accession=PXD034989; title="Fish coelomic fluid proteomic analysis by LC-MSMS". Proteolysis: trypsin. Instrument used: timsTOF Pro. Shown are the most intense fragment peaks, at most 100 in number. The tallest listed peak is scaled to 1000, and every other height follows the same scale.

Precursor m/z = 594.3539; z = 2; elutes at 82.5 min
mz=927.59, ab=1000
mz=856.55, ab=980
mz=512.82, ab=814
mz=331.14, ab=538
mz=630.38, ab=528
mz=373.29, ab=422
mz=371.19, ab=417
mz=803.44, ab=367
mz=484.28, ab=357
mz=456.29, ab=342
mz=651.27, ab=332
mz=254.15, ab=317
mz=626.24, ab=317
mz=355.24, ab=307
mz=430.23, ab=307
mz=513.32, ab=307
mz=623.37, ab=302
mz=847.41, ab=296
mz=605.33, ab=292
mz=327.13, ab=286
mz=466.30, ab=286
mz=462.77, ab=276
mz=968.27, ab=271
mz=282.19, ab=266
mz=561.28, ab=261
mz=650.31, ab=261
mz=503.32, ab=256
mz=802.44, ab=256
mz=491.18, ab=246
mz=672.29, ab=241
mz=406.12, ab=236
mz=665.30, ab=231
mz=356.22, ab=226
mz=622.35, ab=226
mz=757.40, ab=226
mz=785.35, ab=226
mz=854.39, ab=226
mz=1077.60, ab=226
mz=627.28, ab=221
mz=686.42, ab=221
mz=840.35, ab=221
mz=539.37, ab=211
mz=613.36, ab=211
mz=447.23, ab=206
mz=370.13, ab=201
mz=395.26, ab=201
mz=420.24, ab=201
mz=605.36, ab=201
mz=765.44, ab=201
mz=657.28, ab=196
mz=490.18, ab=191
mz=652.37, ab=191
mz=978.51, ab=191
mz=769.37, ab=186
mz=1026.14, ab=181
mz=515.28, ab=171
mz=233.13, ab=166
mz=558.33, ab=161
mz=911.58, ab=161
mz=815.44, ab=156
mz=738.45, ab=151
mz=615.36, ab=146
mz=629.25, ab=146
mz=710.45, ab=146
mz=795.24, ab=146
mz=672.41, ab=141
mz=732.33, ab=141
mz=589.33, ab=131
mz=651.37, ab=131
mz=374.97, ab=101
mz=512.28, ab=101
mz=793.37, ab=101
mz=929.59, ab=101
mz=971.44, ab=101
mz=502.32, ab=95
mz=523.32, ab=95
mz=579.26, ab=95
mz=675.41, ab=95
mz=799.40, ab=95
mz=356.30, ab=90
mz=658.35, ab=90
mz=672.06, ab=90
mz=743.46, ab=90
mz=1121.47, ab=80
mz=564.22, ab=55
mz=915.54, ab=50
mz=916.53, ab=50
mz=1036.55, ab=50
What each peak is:
233.13	a2
355.24	int LIQ
356.22	int ELL
371.19	int IQE
484.28	int LIQE
502.32	y4
512.82	y9 2+
523.32	int PALIQ
558.33	b5
613.36	y5-NH3
630.38	y5
652.37	int PALIQE
743.46	y6
815.44	b7
856.55	y7
927.59	y8
Likeliest peptide: YPALIQELLK
Confidence in the match: 99%
Mods: none; Elemental formula: C57H94N12O15; Precursor error: -2.5 ppm; Explained intensity: 28%; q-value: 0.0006; Residues whose order the peaks leave open: L8-K10